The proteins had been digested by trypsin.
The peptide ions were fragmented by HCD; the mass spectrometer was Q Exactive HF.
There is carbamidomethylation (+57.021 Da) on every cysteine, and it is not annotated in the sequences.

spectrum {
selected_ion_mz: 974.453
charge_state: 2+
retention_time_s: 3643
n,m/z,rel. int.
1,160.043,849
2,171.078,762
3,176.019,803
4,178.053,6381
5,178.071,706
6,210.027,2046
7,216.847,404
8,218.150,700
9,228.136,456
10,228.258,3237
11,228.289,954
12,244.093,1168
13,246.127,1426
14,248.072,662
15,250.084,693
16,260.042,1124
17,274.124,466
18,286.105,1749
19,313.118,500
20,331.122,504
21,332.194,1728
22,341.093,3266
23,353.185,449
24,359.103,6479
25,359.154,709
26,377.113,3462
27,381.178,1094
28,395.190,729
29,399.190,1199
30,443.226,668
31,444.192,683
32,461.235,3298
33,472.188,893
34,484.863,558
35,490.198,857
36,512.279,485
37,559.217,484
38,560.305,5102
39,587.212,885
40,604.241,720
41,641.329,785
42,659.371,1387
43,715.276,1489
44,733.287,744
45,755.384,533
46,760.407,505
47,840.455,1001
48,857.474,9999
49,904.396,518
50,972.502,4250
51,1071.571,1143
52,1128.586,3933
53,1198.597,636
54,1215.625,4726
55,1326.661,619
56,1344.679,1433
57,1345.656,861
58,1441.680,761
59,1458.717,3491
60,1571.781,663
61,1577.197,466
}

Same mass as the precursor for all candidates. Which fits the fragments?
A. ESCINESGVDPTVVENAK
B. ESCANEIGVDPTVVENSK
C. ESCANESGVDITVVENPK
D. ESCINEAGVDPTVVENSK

Answer: A
b and y ions with a match: 17 for A, 2 for B, 2 for C and 8 for D.

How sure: 99%
Marked peaks: 218.15 = y2 | 228.14 = internal IN | 244.09 = internal NE | 246.13 = internal CI-28 | 248.07 = internal SC | 274.12 = internal CI | 332.19 = y3 | 359.10 = b3-18 | 359.15 = internal SGVD | 377.11 = b3 | 443.23 = y4-18 | 461.24 = y4 | 472.19 = b4-18 | 490.20 = b4 | 560.31 = y5 | 587.21 = b5-17 | 604.24 = b5 | 659.37 = y6 | 715.28 = b6-18 | 733.29 = b6 | 840.46 = y8-17 | 857.47 = y8 | 972.50 = y9 | 1071.57 = y10 | 1128.59 = y11 | 1198.60 = y12-17 | 1215.63 = y12 | 1326.66 = y13-18 | 1344.68 = y13 | 1441.68 = y14-17 | 1458.72 = y14 | 1571.78 = y15